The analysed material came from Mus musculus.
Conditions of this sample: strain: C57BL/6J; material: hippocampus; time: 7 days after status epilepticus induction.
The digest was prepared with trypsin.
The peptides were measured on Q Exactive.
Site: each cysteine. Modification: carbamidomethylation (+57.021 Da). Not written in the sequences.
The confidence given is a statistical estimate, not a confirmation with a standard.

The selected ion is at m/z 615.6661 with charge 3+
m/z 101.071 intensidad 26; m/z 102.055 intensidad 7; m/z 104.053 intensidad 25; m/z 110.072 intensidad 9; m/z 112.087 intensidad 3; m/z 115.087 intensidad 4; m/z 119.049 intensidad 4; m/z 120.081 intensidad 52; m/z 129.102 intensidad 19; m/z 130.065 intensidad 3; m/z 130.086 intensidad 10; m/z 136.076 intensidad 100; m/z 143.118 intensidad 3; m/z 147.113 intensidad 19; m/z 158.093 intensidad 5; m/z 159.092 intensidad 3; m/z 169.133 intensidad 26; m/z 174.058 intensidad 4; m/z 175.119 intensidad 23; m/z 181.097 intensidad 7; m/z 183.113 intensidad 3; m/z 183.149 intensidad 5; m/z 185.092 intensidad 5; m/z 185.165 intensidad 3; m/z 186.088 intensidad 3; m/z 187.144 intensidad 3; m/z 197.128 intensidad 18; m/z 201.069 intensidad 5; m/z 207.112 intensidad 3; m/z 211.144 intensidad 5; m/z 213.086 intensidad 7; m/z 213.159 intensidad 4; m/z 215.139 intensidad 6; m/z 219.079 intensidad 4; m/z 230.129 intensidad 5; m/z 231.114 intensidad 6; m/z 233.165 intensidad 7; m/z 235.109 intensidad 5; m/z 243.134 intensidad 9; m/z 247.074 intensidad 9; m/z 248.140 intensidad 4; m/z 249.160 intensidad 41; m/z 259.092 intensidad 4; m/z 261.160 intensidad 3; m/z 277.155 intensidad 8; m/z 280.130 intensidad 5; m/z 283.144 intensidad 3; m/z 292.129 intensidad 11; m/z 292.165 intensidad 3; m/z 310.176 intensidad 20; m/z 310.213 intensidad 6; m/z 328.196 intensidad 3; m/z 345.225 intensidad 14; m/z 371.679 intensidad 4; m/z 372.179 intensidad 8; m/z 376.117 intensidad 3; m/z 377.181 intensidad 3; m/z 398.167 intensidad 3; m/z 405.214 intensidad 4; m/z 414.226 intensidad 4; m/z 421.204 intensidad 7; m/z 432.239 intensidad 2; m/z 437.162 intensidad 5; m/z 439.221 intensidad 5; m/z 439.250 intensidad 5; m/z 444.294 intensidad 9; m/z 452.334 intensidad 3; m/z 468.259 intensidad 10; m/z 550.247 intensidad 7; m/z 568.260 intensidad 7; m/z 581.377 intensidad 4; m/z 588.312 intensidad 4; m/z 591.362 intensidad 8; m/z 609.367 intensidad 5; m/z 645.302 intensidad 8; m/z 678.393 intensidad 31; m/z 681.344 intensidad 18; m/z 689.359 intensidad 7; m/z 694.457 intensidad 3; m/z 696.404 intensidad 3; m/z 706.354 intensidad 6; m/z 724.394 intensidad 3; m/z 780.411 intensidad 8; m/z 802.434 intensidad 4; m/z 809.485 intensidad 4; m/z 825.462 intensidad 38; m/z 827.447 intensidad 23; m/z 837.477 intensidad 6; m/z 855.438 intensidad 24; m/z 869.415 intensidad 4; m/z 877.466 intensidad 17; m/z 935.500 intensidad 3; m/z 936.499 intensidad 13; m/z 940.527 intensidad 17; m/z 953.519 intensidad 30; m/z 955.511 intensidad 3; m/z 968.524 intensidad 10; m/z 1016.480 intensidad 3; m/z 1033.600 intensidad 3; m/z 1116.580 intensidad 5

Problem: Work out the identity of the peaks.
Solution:
| m/z | ion |
|---|---|
| 147.113 | y1 |
| 310.176 | y2 |
| 439.221 | y3 |
| 568.260 | y4 |
| 681.344 | y5 |
| 780.411 | y6 |
| 877.466 | y7 |
| 247.074 | b2 |
| 376.117 | b3 |
| 645.302 | b5 |
| 371.679 | b6^2 |
| 855.438 | b7 |
| 968.524 | b8 |
| 129.102 | y1-18 |
| 130.086 | y1-17 |
| 292.165 | y2-18 |
| 421.204 | y3-18 |
| 550.247 | y4-18 |
| 219.079 | a2 |
| 827.447 | a7 |
| 940.527 | a8 |
| 310.213 | int IPV |
| 372.179 | int LEE |
| 102.055 | Imm-E |
| 104.053 | Imm-M |
| 112.087 | Imm-R-17 |
| 136.076 | Imm-Y |

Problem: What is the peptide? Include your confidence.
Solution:
1) MDELRPLIPVLEEYK [0.99]